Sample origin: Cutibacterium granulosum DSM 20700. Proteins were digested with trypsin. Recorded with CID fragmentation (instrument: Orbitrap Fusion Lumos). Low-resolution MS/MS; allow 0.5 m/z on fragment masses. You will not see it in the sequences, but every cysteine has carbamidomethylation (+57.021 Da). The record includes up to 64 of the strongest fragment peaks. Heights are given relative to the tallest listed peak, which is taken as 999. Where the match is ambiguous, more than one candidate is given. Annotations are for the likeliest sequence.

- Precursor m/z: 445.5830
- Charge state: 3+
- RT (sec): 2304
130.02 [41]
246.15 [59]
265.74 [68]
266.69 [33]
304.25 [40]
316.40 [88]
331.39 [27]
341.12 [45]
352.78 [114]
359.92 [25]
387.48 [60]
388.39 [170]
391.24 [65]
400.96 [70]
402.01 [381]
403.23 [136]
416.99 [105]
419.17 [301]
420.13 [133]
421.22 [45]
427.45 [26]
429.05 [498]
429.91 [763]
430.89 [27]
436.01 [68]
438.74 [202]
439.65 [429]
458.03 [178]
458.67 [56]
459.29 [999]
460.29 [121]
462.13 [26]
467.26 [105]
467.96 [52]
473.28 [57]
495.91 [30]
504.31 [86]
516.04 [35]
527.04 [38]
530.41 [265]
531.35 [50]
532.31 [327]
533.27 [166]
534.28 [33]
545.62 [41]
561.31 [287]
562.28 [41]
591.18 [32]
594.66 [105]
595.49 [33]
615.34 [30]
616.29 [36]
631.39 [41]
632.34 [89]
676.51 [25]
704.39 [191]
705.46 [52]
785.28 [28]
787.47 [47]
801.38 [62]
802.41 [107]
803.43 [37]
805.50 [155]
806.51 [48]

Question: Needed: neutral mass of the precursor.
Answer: 1333.727 Da; that is (m/z − 1.00728) times 3.

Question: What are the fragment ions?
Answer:
246.15 → y2
459.29 → y5
530.41 → y6
265.74 → y6^2
631.39 → y7
316.40 → y7^2
704.39 → b6
352.78 → b6^2
805.50 → b7
438.74 → b8^2
467.26 → b9^2
495.91 → b10^2
787.47 → b7-18
429.91 → b8-18^2
439.65 → precursor-18^3
460.29 → y5 iso1
531.35 → y6 iso1
705.46 → b6 iso1
806.51 → b7 iso1

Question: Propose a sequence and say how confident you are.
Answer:
#1 HPLLGWTAGGVAR | 0.99

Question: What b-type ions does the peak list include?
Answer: b6, b7, b8, b9 and b10.

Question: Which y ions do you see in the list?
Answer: y2, y5, y6 and y7.

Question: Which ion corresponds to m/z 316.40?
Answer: You are looking at y7^2 at m/z 316.40, which corresponds to the last 7 residues (TAGGVAR), charge 2+.